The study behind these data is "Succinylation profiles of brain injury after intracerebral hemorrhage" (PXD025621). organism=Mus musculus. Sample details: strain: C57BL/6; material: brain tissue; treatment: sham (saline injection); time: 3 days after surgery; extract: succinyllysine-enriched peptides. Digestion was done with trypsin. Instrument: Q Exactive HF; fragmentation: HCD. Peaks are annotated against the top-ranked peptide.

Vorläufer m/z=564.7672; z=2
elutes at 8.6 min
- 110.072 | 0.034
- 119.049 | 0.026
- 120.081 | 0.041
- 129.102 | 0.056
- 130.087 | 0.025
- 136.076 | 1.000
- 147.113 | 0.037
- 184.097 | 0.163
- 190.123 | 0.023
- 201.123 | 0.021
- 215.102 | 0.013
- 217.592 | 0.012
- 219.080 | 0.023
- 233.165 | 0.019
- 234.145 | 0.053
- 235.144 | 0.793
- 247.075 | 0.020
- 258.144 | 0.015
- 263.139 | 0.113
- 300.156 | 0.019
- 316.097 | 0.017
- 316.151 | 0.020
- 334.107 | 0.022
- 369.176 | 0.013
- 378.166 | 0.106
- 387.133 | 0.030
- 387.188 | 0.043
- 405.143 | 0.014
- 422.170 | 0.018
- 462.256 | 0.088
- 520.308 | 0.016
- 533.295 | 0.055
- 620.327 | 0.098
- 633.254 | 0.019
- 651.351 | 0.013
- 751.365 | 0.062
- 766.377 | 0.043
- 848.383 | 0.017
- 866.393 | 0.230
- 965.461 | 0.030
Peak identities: 147.113 [y1] | 234.145 [y2] | 462.256 [y3] | 533.295 [y4] | 620.327 [y5] | 751.365 [y6] | 866.393 [y7] | 965.461 [y8] | 263.139 [b2] | 378.166 [b3] | 129.102 [y1-H2O] | 130.087 [y1-NH3] | 258.144 [y4-H2O++] | 848.383 [y7-H2O] | 235.144 [a2] | 215.102 [internal VD] | 219.080 [internal MS] | 247.075 [internal DM] | 300.156 [internal AK[+100.0160]] | 316.097 [internal DMS-H2O] | 316.151 [internal K[+100.0160]S] | 334.107 [internal DMS] | 369.176 [internal SAK[+100.0160]-H2O] | 387.188 [internal SAK[+100.0160]] | 405.143 [internal DMSA] | 136.076 [immonium Y]
First choice: YVDMSAK[+100.0160]SK 99%
Modifications: succinylation on K7
Backbone bonds with an ion: 8 of 8
Source protein: ATP synthase peripheral stalk subunit OSCP, mitochondrial (Atp5po, Q9DB20)
Protein positions: 193-201
Neutral mass: 1127.520 Da